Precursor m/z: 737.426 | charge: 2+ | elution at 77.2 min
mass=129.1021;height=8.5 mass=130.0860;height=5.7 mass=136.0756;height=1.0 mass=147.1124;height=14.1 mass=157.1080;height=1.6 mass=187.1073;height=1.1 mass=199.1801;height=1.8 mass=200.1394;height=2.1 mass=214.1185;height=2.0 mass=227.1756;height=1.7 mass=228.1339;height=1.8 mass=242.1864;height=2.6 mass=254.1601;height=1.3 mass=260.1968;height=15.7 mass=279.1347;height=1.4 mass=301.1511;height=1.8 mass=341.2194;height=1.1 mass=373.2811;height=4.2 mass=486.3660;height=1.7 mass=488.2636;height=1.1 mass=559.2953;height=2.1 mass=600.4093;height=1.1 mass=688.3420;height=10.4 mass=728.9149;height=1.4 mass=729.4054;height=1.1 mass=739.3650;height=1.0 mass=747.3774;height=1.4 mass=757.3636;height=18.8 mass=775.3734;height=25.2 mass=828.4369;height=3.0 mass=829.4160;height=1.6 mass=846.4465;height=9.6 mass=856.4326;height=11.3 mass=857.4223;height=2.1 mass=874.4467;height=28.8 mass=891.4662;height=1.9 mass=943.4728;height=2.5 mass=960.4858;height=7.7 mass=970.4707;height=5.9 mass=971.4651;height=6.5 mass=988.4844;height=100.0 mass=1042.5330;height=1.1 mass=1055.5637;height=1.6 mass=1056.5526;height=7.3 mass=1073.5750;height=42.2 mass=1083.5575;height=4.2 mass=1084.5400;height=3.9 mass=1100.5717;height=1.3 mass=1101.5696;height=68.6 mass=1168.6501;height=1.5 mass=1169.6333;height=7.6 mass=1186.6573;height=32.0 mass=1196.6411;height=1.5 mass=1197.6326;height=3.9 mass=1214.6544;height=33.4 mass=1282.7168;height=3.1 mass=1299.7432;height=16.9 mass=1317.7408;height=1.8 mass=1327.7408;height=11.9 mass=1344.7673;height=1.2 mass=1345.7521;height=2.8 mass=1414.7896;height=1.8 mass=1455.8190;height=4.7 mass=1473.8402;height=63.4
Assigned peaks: y1-H2O 129.1021 | y1-NH3 130.0860 | y1 147.1124 | int(SV) 187.1073 | int(LL-CO) 199.1801 | int(NL-CO) 200.1394 | int(VN) 214.1185 | int(LL) 227.1756 | int(NL) 228.1339 | y2-H2O 242.1864 | b2 254.1601 | y2 260.1968 | int(SVN) 301.1511 | int(NLL) 341.2194 | y3 373.2811 | y4 486.3660 | b4 488.2636 | b5 559.2953 | y5 600.4093 | b6 688.3420 | prec-NH3(2+) 728.9149 | a7 747.3774 | b7-H2O 757.3636 | b7 775.3734 | a8 846.4465 | b8-H2O 856.4326 | b8-NH3 857.4223 | b8 874.4467 | a9 960.4858 | b9-H2O 970.4707 | b9-NH3 971.4651 | b9 988.4844 | a10 1073.5750 | b10-H2O 1083.5575 | b10-NH3 1084.5400 | b10 1101.5696 | a11 1186.6573 | b11-H2O 1196.6411 | b11-NH3 1197.6326 | b11 1214.6544 | y12-H2O 1299.7432 | y12 1317.7408 | b12 1327.7408 | prec 1473.8402
Proposed sequence: RPFSAESVNLLLK (confidence 99%)
Chemical formula: C67H112N18O19
Theoretical neutral mass: 1472.8351 Da
Measured neutral mass: 1472.837 Da
Residues whose order the peaks leave open: F3-S4

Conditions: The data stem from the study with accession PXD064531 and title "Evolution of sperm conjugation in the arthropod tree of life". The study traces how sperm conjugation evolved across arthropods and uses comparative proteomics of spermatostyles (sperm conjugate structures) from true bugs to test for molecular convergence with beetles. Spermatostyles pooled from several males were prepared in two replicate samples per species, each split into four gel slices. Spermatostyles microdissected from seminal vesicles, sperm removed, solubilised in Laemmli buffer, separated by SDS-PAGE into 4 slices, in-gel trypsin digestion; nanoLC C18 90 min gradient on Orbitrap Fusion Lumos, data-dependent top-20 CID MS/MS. Sample conditions: organism: Cuerna striata; material: spermatostyles (pooled from several males); extract: SDS-PAGE gel slice, in-gel tryptic digest; fraction: gel slice 3. Digestion: trypsin. Run on Orbitrap Fusion Lumos.